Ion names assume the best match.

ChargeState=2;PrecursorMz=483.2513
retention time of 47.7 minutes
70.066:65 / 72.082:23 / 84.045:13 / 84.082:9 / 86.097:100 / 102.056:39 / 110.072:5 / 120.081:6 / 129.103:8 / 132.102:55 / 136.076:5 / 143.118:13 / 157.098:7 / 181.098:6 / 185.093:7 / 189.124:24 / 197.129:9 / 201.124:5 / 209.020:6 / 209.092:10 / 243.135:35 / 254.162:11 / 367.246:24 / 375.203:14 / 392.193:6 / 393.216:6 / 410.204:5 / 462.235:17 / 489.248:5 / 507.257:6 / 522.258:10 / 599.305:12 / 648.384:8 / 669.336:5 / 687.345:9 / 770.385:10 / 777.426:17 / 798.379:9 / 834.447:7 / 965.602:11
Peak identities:
70.066 imm P
84.045 imm E-H2O
86.097 imm L/I
102.056 imm E
132.102 y1
181.098 b2-H2O
392.193 b4-H2O
410.204 b4
489.248 b5-H2O
507.257 b5
Best hit: PTPNPTEPL
Confidence in the match: tentative, 60%
Alternatives: PTPNPTPEL [speculative, 30%]
Neutral mass: 964.488 Da

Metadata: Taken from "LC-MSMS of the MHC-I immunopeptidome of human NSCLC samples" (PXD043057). Sample from Homo sapiens. Recorded for this sample: material: lung tumor tissue; clinical group: non-small cell lung carcinoma; extract: MHC class I immunoprecipitation (W6/32), eluted peptides. The analysis was done without digesting the sample with a protease. Run on orbitrap.